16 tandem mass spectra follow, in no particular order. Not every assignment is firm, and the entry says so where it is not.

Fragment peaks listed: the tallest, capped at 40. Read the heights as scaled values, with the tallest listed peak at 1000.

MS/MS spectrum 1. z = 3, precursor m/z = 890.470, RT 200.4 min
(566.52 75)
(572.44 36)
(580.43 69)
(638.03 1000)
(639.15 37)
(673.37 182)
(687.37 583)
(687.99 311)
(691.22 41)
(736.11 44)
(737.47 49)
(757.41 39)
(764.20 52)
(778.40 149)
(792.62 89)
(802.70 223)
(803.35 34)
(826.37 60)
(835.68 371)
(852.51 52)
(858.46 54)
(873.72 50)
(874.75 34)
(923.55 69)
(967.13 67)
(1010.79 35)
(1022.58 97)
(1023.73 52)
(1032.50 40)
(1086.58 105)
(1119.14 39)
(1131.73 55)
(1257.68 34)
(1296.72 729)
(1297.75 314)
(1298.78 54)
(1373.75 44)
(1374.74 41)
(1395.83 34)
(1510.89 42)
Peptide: (+229.16)-GQYISPFHDVPIYADK(+229.16)DVF (confidence 0.99)
Cleavage: one end was not made by the enzyme
Annotation: 737.47 y4; 852.51 y5; 923.55 y6; 1086.58 y7; 1296.72 y9; 1395.83 y10; 1510.89 y11; 778.40 b5; 1022.58 b7; 580.43 b8^2; 638.03 b9^2; 1373.75 b10; 687.37 b10^2; 736.11 b11^2; 792.62 b12^2; 967.13 b15^2; 802.70 b17^3; 835.68 b18^3; 1119.14 y17-18^2; 673.37 b4-18; 858.46 b6-17; 1257.68 b9-17; 1023.73 b7 iso1; 1297.75 y9 iso1; 1374.74 b10 iso1

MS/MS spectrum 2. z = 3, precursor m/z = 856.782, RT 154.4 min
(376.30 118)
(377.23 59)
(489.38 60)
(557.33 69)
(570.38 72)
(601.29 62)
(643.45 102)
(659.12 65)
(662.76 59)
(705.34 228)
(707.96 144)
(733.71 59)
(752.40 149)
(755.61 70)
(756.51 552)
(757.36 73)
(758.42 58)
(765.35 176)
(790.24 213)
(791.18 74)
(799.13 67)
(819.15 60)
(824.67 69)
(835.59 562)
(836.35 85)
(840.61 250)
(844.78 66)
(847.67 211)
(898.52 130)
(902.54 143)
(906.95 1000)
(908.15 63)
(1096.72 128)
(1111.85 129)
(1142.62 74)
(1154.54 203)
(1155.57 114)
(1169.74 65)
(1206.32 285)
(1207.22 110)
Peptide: (+229.16)-FSWDNC(+57.02)DEGK(+229.16)DPAVIK(+229.16) (confidence 0.99)
Cleavage: one end was not made by the enzyme
Annotation: 376.30 y1; 489.38 y2; 756.51 y5; 643.45 y8^2; 707.96 y9^2; 902.54 y12^2; 1096.72 y15^2; 765.35 b4; 1154.54 b7; 906.95 b11^2; 570.38 y3-18; 840.61 b10-18^2; 757.36 y5 iso1; 1155.57 b7 iso1

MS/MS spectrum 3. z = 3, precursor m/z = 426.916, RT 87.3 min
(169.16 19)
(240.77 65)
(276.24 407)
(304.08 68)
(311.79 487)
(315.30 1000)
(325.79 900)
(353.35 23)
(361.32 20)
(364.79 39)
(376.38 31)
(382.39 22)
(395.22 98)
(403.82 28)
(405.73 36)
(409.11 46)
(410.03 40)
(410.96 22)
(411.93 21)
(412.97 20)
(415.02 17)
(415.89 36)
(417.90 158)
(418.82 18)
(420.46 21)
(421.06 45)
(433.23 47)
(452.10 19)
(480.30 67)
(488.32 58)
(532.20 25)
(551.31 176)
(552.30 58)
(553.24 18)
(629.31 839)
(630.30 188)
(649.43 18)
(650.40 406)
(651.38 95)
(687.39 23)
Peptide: (+229.16)-IHAVPVEER (confidence 0.99)
Cleavage: one end was not made by the enzyme
Annotation: 304.08 y2; 433.23 y3; 532.20 y4; 629.31 y5; 364.79 y6^2; 480.30 b2; 240.77 b2^2; 551.31 b3; 276.24 b3^2; 650.40 b4; 325.79 b4^2; 488.32 b7^2; 315.30 y5^2 or a1; 552.30 b3 iso1; 630.30 y5 iso1; 651.38 b4 iso1

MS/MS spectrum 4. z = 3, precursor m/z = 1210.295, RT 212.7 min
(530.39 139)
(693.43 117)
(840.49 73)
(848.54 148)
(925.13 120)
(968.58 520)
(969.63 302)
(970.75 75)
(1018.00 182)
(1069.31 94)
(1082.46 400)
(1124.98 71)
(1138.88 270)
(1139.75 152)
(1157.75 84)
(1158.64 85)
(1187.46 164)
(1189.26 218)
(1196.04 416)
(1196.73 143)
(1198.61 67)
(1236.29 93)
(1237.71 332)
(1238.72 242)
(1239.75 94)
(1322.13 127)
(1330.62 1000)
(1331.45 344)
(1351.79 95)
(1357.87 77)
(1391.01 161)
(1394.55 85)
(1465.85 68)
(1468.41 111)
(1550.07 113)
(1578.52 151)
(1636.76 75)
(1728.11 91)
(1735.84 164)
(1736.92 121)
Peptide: (+229.16)-QLENSLN(+0.98)EFGEK(+229.16)WELNPGDGAFYGPK(+229.16) picked at isotope +1 (confidence 0.55); else (+229.16)-QLEN(+0.98)SLNEFGEK(+229.16)WELNPGDGAFYGPK(+229.16) picked at isotope +1 (confidence 0.25); else (+229.16)-QLENSLNEFGEK(+229.16)WELN(+0.98)PGDGAFYGPK(+229.16) picked at isotope +1 (confidence 0.05)
Annotation for the first candidate: 530.39 y3; 693.43 y4; 840.49 y5; 968.58 y7; 1237.71 y10; 1351.79 y11; 1069.31 y15^2; 1357.87 y20^2; 1158.64 b8; 925.13 b12^2; 1018.00 b13^2; 1082.46 b14^2; 1138.88 b15^2; 1196.04 b16^2; 1330.62 b19^2; 1394.55 b21^2; 1468.41 b22^2; 1550.07 b23^2; 1578.52 b24^2; 1322.13 b19-18^2 or b19-17^2; 969.63 y7 iso1; 1238.72 y10 iso1

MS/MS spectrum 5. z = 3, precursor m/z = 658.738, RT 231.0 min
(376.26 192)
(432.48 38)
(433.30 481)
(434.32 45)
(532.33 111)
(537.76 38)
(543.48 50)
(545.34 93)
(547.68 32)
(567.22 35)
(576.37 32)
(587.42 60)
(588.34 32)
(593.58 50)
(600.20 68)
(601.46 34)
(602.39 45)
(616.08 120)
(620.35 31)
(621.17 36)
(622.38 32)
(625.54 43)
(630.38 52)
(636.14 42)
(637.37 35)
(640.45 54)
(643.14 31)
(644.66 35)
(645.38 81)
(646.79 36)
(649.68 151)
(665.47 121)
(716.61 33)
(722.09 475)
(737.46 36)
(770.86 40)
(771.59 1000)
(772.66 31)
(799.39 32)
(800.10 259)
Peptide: (+229.16)-FVSITPAEVGVLVGK(+229.16) (confidence 0.90)
Cleavage: one end was not made by the enzyme
Annotation: 376.26 y1; 433.30 y2; 532.33 y3; 645.38 y4; 649.68 y11^2; 616.08 b10^2; 665.47 b11^2; 722.09 b12^2; 771.59 b13^2; 545.34 b3-18; 434.32 y2 iso1

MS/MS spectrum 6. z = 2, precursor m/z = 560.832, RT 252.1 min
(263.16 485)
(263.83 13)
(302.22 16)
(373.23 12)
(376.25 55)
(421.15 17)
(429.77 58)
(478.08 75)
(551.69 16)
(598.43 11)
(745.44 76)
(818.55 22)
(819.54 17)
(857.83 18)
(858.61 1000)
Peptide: (+229.16)-SPLAFIPF (confidence 0.85)
Cleavage: one end was not made by the enzyme
Annotation: 263.16 y2; 376.25 y3; 598.43 b4; 745.44 b5; 858.61 b6

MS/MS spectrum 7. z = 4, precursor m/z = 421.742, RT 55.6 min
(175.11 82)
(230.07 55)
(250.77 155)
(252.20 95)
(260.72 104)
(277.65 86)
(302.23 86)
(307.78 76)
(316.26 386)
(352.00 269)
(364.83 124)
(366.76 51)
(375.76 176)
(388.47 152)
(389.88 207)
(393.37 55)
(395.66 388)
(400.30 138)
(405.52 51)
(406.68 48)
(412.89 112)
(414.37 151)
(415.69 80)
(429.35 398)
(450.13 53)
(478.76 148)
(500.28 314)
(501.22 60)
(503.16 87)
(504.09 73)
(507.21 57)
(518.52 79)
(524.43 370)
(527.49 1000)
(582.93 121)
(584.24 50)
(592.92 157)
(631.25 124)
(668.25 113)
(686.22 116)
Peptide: IHHDQPVK(+229.16)PLDR (confidence 0.99)
Annotation: 175.11 y1; 500.28 y4; 250.77 y4^2; 429.35 y5^2; 527.49 y7^2; 352.00 y7^3; 524.43 y11^3; 503.16 b4; 252.20 b4^2; 631.25 b5; 316.26 b5^2; 364.83 b6^2; 414.37 b7^2; 592.92 b8^2; 395.66 b8^3; 478.76 y6^2 or y10^3; 501.22 y4 iso1

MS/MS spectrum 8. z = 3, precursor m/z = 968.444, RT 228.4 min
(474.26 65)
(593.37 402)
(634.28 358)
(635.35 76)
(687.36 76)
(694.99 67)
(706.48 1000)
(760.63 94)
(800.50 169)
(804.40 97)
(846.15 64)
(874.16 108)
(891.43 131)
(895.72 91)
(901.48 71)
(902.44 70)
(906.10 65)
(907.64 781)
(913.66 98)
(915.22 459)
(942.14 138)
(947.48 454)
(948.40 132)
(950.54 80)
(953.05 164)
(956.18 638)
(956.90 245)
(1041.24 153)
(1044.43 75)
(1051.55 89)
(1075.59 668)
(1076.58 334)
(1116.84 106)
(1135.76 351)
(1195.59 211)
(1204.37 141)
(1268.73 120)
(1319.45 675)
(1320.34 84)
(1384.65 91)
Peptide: (+229.16)-C(+57.02)PEALFQPSFLGM(+15.99)ESC(+57.02)GIHETTF (confidence 0.98)
Cleavage: one end was not made by the enzyme
Annotation: 634.28 y5; 804.40 y7; 1051.55 y9; 1384.65 y12; 915.22 y16^2; 687.36 b4; 800.50 b5; 947.48 b6; 1075.59 b7; 760.63 b11^2; 1135.76 b18^2; 1204.37 b19^2; 1268.73 b20^2; 1319.45 b21^2; 906.10 y16-18^2; 635.35 y5 iso1; 948.40 b6 iso1; 1076.58 b7 iso1

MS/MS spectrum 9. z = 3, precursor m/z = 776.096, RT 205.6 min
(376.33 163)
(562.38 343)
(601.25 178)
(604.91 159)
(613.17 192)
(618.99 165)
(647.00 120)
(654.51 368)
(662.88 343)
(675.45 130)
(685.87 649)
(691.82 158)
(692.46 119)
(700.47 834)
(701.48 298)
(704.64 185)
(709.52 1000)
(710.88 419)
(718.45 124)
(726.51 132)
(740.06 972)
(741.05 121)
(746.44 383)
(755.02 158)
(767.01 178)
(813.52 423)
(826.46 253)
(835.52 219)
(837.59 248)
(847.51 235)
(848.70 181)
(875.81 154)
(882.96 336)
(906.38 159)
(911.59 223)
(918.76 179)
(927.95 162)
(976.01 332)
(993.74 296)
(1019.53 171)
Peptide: (+229.16)-VN(+0.98)HALSEGLGVIAC(+57.02)IGEK(+229.16) (confidence 0.85)
Annotation: 376.33 y1; 562.38 y3; 675.45 y4; 835.52 y5; 906.38 y6; 1019.53 y7; 604.91 b10^2; 654.51 b11^2; 710.88 b12^2; 746.44 b13^2; 826.46 b14^2; 882.96 b15^2; 911.59 b16^2; 976.01 b17^2

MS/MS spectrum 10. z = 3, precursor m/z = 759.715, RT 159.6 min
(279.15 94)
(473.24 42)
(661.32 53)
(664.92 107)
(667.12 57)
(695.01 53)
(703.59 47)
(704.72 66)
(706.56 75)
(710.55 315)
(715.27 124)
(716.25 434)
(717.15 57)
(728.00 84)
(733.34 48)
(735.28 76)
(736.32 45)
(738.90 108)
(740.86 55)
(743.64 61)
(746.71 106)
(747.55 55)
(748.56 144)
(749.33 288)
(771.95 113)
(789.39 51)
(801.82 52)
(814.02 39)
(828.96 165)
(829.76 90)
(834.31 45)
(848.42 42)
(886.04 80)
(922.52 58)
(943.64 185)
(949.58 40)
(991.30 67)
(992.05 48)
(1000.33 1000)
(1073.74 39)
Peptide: (+229.16)-SIVHPSYNSNTLNNDIM(+15.99)L (confidence 0.90)
Cleavage: one end was not made by the enzyme
Annotation: 279.15 y2; 735.28 y6; 848.42 y7; 949.58 y8; 664.92 b10^2; 715.27 b11^2; 771.95 b12^2; 828.96 b13^2; 886.04 b14^2; 943.64 b15^2; 1000.33 b16^2; 1073.74 b17^2; 736.32 y6 iso1

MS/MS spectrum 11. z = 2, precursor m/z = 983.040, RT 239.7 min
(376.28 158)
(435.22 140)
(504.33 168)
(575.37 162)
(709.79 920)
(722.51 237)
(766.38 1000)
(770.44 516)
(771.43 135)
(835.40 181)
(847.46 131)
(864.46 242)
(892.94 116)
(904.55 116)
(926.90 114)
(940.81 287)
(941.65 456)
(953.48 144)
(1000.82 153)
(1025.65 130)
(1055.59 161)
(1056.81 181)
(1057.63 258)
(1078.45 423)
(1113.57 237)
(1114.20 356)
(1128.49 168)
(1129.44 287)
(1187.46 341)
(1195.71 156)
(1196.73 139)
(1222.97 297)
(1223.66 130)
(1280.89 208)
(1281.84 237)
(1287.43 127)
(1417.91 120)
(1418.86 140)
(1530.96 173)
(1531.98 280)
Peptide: (+229.16)-ENALLPNWLHLPVGY (confidence 0.40)
Annotation: 435.22 y4; 1195.71 y10; 770.44 b5; 1280.89 b9; 1417.91 b10; 709.79 b10^2; 1530.96 b11; 766.38 b11^2; 771.43 b5 iso1; 1196.73 y10 iso1

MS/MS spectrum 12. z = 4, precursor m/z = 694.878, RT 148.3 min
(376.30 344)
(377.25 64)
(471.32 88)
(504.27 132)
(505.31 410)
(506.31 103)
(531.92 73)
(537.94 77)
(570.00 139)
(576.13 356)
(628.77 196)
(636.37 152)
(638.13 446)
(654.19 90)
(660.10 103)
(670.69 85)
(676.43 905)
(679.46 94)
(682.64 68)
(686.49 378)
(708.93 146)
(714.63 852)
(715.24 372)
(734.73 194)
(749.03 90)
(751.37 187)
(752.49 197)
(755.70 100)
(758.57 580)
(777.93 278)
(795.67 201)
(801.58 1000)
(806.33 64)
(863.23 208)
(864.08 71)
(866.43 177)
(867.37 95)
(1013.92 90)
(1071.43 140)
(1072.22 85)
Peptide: (+229.16)-K(+229.16)YPIEHGIITNWDDMEK(+229.16) (confidence 0.99)
Cleavage: one end was not made by the enzyme
Annotation: 376.30 y1; 505.31 y2; 636.37 y3; 751.37 y4; 866.43 y5; 755.70 b9^2; 504.27 b9^3; 806.33 b10^2; 537.94 b10^3; 863.23 b11^2; 576.13 b11^3; 1071.43 b14^2; 714.63 b14^3; 638.13 b12^3 or y14-18^3; 676.43 y15^3 or b13^3; 1013.92 y15^2 or b13^2; 377.25 y1 iso1; 506.31 y2 iso1; 867.37 y5 iso1

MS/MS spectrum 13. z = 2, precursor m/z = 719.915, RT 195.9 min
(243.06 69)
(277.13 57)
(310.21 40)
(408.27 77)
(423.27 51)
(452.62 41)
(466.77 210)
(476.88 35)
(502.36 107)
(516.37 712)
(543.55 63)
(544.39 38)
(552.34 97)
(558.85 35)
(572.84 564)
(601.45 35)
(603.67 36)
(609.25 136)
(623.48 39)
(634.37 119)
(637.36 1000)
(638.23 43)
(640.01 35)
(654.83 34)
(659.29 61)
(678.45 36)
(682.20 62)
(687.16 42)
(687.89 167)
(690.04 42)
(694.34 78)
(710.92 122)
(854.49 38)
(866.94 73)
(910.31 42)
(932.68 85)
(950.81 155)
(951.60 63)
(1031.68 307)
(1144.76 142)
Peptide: (+229.16)-HNQLPLVIEF (confidence 0.98)
Cleavage: one end was not made by the enzyme
Annotation: 408.27 y3; 609.25 b3; 932.68 b6; 466.77 b6^2; 1031.68 b7; 516.37 b7^2; 1144.76 b8; 572.84 b8^2; 637.36 b9^2; 277.13 y2-18; 710.92 prec-18^2

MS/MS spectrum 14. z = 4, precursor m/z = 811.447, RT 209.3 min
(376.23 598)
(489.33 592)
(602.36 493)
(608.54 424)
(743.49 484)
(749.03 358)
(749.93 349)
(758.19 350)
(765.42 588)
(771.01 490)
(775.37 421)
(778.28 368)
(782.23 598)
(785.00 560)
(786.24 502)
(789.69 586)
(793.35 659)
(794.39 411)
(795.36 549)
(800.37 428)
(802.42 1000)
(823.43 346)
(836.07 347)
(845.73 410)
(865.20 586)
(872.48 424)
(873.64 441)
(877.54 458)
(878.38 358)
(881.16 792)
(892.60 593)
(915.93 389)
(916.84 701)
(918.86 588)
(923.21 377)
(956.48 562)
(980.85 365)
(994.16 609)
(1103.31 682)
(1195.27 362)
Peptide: (+229.16)-LADVDK(+229.16)DGLLDDEEFALAN(+0.98)HLIK(+229.16) (confidence 0.75)
Annotation: 376.23 y1; 489.33 y2; 602.36 y3; 758.19 y11^2; 743.49 b5; 608.54 b7^2; 865.20 b12^2; 994.16 b14^2; 1103.31 b16^2; 1195.27 b18^2

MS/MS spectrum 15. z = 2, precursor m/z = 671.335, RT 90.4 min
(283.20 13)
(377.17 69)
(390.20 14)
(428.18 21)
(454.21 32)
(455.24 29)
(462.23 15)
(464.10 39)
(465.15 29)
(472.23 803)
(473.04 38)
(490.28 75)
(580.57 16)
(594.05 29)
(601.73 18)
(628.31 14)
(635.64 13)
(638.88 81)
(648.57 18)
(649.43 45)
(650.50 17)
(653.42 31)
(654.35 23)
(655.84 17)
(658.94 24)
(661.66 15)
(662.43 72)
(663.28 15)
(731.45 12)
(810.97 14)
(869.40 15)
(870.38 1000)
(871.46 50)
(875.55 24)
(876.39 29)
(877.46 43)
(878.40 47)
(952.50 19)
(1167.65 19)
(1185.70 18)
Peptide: (+229.16)-C(+57.02)YTTDPTVR (confidence 0.95)
Cleavage: one end was not made by the enzyme
Annotation: 472.23 y4; 390.20 b1; 654.35 b3; 870.38 b5; 454.21 y4-18; 662.43 prec-18^2; 473.04 y4 iso1; 871.46 b5 iso1

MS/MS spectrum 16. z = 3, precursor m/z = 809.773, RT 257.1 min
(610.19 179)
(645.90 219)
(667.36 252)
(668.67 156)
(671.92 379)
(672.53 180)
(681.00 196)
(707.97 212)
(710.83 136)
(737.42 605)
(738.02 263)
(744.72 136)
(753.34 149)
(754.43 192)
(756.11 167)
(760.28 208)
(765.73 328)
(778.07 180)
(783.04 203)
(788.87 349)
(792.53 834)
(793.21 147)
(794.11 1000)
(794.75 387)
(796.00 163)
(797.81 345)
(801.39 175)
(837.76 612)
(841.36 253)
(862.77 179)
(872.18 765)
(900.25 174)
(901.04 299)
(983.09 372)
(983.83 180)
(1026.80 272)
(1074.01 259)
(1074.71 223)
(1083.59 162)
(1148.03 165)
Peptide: (+229.16)-DLVILLYETALLSSGFSLED (confidence 0.90)
Cleavage: one end was not made by the enzyme
Annotation: 610.19 y5; 667.36 y6; 754.43 y7; 841.36 y8; 681.00 b10^2; 737.42 b11^2; 794.11 b12^2; 837.76 b13^2; 983.09 b16^2; 1026.80 b17^2; 1148.03 b19^2; 671.92 b10-18^2; 872.18 b14-18^2

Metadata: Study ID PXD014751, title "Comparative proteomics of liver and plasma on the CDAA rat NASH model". The analysed material came from Rattus norvegicus. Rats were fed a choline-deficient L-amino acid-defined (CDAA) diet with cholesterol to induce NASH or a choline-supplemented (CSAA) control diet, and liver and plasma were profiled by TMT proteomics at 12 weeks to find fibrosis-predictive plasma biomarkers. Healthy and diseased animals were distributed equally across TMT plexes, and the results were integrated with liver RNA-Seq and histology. Conditions of this sample: strain: Han Wistar (RjHan:WI); time: 12 weeks on diet; diet: CDAA and CSAA animals mixed in one TMT plex. Protein cleavage by trypsin. Instrument = Orbitrap Fusion Lumos; fragmentation = CID. Fragments were measured at unit resolution, so match them within 0.5 m/z.